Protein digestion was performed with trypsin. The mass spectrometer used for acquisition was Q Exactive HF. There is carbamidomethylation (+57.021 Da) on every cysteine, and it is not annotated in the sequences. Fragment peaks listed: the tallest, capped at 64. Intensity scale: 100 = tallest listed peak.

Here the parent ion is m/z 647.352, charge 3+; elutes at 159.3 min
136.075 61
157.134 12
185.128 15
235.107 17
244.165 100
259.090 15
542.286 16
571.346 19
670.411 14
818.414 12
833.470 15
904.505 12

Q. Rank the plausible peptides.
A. ALEEVIYFAAYVVIDPK, very high

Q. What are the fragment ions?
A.
244.17 → y2
571.35 → y5
670.41 → y6
833.47 → y7
904.51 → y8
185.13 → b2
542.29 → b5
818.41 → b7
157.13 → a2
235.11 → internal AY
259.09 → internal EE
136.08 → imm Y

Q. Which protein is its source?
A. DNA-directed RNA polymerase subunit beta' (rpoC, Q8DS47), residues 124 to 140.

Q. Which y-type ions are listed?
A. y2, y5, y6, y7 and y8.